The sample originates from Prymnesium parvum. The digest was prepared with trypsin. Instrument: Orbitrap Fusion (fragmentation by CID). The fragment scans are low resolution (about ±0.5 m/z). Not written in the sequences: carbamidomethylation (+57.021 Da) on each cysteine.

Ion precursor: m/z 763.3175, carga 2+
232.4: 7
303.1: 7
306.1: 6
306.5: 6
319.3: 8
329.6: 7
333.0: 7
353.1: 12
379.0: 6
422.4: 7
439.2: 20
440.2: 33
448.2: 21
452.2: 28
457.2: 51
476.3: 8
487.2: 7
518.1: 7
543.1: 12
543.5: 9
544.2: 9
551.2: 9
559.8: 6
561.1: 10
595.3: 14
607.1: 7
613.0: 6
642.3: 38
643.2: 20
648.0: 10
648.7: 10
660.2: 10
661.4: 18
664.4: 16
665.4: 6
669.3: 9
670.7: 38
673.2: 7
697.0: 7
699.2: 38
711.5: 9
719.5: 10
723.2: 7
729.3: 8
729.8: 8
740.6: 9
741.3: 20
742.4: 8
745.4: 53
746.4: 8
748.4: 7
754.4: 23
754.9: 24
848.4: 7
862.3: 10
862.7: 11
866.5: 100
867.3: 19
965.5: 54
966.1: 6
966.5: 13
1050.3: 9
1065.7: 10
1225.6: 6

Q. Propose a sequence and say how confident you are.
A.
* ETACVVSDGCQSGR 99%

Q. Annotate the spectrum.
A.
y8 866.5
y9 965.5
y13++ 699.2
b6-H2O 642.3
p-H2O++ 754.4
b6-H2O iso1 643.2
y8 iso1 867.3
y6 664.4
b6 660.2
a7 719.5
b8 862.3
y3 319.3
b7-H2O 729.3
y2 232.4
y8-H2O 848.4
y6 iso1 665.4
y11++ 613.0

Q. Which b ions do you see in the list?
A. b6 and b8.

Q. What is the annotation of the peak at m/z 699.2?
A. m/z 699.2 is y13++: the last 13 residues (TACVVSDGCQSGR), charge 2+.

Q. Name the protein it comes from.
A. Transmembrane protein family 132 fourth domain-containing protein (AB1Y20_002800, A0AB34JA60), residues 2415 to 2428.

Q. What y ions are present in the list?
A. y2, y3, y6, y8, y9, y11 and y13.